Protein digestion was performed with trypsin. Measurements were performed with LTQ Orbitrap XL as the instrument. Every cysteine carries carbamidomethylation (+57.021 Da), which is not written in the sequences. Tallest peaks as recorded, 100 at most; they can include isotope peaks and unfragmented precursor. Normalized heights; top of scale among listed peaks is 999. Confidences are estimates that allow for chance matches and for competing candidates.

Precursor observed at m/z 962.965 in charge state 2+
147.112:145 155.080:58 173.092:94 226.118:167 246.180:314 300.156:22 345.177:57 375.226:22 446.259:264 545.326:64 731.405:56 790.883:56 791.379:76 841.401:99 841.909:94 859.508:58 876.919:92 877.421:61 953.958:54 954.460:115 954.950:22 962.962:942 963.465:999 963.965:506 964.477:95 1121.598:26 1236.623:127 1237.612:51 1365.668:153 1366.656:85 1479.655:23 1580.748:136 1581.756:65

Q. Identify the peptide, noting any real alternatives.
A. ATATSQEDFDKWVAEVK
Probability: 0.99

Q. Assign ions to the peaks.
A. y1+ 147.112, b2-H2O+ 155.080, b2+ 173.092, b3-H2O+ 226.118, y2+ 246.180, int. VAE 300.156, b4+ 345.177, y3+ 375.226, y4+ 446.259, y5+ 545.326, y6+ 731.405, y13++ 790.883, y13++ iso1 791.379, y14++ 841.401, y14++ iso1 841.909, y7+ 859.508, y15++ 876.919, y15++ iso1 877.421, p-H2O++ 953.958, p-NH3++ 954.460, p++ 962.962, p++ iso1 963.465, p++ iso2 963.965, y9+ 1121.598, y10+ 1236.623, y11+ 1365.668, b13+ 1479.655, y13+ 1580.748, y13+ iso1 1581.756

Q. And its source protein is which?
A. Cytochrome bo(3) ubiquinol oxidase subunit 2 (cyoA, Q9WWR1), residues 221 to 237; number of other genes with the same peptide: 3.

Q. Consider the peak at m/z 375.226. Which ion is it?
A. The signal at m/z 375.226 is annotated y3+: the last 3 residues (EVK), charge 1+.